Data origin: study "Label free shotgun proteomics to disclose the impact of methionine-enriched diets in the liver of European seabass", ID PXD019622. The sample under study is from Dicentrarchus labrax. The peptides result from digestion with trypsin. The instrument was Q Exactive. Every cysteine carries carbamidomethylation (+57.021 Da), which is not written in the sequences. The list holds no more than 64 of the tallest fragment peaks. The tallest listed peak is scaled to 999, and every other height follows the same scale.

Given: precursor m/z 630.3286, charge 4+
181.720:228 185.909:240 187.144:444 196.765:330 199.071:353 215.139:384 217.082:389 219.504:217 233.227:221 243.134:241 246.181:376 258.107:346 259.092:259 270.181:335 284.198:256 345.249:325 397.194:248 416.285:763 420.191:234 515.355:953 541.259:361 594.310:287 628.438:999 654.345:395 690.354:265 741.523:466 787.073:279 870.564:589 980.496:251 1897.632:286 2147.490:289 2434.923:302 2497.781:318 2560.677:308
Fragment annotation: 187.144 -> a2, 199.071 -> int(ES-H2O), 215.139 -> b2, 217.082 -> int(ES), 243.134 -> int(IE), 246.181 -> y2, 258.107 -> int(QE), 259.092 -> int(EE), 270.181 -> int(VAV), 284.198 -> int(LVA), 345.249 -> y3, 416.285 -> y4, 515.355 -> y5, 541.259 -> b5-H2O, 628.438 -> y6, 654.345 -> b6-H2O, 741.523 -> y7, 870.564 -> y8
Candidate: TLQESIESEMSGNLEELLVAVVK
Conf.: 90%
Intensity explained: 66% | Organism: Dicentrarchus labrax | Measured neutral mass: 2517.285 Da